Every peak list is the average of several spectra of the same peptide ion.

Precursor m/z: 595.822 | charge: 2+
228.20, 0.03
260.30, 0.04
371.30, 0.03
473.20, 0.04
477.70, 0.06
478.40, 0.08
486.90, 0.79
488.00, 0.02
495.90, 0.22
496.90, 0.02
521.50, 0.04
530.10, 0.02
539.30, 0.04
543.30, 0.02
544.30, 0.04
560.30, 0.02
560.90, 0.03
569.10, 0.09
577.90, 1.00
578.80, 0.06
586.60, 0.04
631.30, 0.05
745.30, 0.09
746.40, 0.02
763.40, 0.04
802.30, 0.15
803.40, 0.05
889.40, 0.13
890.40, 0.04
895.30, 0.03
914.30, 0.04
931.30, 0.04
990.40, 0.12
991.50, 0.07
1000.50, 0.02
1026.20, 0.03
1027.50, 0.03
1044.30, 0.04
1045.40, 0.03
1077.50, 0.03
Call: ISTSGNSANVIK (99%)
Modifications: none
Molecular formula: C49H87N15O19
Calculated mass: 1189.6303 Da
Bonds covered: 10 of 11
Species: Escherichia coli
Peak annotations:
ion	m/z
y4	473.20
y5	544.30
y6	631.30
y7	745.30
y8	802.30
y9	889.40
y10	990.40
y10^2+	495.90
y11	1077.50
y11^2+	539.30
b6	560.30
b10	931.30
b11	1044.30
y10-H2O^2+	486.90
b10-NH3	914.30
b11-NH3	1027.50
y7 M+1	746.40
y8 M+1	803.40
y9 M+1	890.40
y10 M+1	991.50
b11 M+1	1045.40

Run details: Sample: Escherichia coli. Fragmentation mode: CID. Fragments were measured at unit resolution, so match them within 0.5 m/z.